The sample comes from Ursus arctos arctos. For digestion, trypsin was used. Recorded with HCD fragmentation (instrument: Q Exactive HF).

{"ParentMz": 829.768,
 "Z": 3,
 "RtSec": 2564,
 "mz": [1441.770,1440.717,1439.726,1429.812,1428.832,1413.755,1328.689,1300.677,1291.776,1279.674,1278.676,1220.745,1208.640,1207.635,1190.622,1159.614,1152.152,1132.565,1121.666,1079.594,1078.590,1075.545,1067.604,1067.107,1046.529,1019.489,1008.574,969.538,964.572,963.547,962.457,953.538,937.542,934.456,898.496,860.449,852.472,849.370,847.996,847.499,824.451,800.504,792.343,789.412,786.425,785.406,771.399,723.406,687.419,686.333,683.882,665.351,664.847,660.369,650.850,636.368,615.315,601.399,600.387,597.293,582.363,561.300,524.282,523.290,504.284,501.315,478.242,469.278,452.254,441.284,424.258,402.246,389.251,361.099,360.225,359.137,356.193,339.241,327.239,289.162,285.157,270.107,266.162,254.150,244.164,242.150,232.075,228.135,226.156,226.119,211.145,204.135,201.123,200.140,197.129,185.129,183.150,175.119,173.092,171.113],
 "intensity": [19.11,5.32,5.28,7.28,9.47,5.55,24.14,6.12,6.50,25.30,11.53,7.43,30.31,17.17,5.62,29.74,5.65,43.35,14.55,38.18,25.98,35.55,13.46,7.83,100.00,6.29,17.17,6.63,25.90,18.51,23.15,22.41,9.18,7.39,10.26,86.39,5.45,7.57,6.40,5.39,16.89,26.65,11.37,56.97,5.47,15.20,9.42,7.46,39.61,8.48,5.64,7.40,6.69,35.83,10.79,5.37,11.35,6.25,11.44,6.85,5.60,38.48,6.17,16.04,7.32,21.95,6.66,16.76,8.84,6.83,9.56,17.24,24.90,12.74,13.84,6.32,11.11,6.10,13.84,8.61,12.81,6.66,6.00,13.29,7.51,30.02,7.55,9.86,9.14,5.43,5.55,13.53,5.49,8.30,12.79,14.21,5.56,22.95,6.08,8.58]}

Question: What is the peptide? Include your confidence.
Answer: GPEEEHLGLLGPVIWAEVGDTIR (99%)

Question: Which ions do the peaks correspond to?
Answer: 1046.53 [y9] | 860.45 [y8] | 789.41 [y7] | 1132.57 [b11] | 561.30 [y5] | 660.37 [y6] | 1075.55 [b10] | 1159.61 [y10] | 389.25 [y3] | 1328.69 [b13] | 962.46 [b9] | 175.12 [y1] | 1441.77 [b14] | 254.15 [internal GPV] | 615.32 [b12++] | 771.40 [y7-H2O] | 849.37 [b8] | 665.35 [b13++ 13C] | 504.28 [y4] | 664.85 [b13++]
Probable co-eluting peptide: MSC(cam)AEDYLSVVLNR (2+), giving 289.16 [y2] | 402.25 [y3] | 501.32 [y4] | 600.39 [y5] | 687.42 [y6] | 800.50 [y7] | 1078.59 [y9] | 1207.64 [y10] | 1278.68 [y11]